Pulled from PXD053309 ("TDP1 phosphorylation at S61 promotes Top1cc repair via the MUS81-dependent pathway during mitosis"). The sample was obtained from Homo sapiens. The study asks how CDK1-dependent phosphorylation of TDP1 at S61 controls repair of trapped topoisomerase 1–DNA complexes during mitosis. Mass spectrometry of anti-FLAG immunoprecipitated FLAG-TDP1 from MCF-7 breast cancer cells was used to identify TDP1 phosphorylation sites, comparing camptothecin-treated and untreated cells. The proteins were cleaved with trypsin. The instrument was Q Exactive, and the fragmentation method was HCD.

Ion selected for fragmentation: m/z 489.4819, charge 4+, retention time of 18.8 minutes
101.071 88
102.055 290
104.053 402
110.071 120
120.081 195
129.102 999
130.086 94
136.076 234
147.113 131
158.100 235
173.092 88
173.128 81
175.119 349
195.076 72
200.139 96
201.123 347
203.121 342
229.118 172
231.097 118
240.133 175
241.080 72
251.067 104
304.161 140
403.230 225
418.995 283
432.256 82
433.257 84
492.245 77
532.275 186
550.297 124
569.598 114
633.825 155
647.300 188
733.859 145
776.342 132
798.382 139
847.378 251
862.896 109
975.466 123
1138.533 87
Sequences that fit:
1. MVQ[Deamidated]EAEKYKAEDEVQ[Deamidated]R, 90%
2. MVQEAEKYKAEDEVQ[Deamidated]R isolated at M+1, 5%
Modifications: deamidation on Q3 and deamidation on Q15; Elemental formula: C82H131N21O32S; Monoisotopic mass: 1953.8990 Da; Error: -0.2 ppm; Explained intensity: 56%; Bonds covered: 13 of 15; Organism: Homo sapiens; Precursor neutral mass: 1953.898 Da; Residues whose order the peaks leave open: M1-V2, A5-E6
Assignments (top candidate):
101.071 88 none
102.055 290 immonium E
104.053 402 immonium M
110.071 120 none
120.081 195 none
129.102 999 none
130.086 94 none
136.076 234 immonium Y
147.113 131 none
158.100 235 none
173.092 88 none
173.128 81 none
175.119 349 y1
195.076 72 none
200.139 96 internal KA
201.123 347 internal VQ[Deamidated]-CO
203.121 342 a2
229.118 172 internal VQ[Deamidated]
231.097 118 none
240.133 175 none
241.080 72 none
251.067 104 none
304.161 140 y2
403.230 225 y3
418.995 283 none
432.256 82 none
433.257 84 none
492.245 77 internal AEKY
532.275 186 y4
550.297 124 none
569.598 114 none
633.825 155 y10++
647.300 188 y5
733.859 145 y12++
776.342 132 y6
798.382 139 y13++
847.378 251 y7
862.896 109 y14++
975.466 123 y8
1138.533 87 y9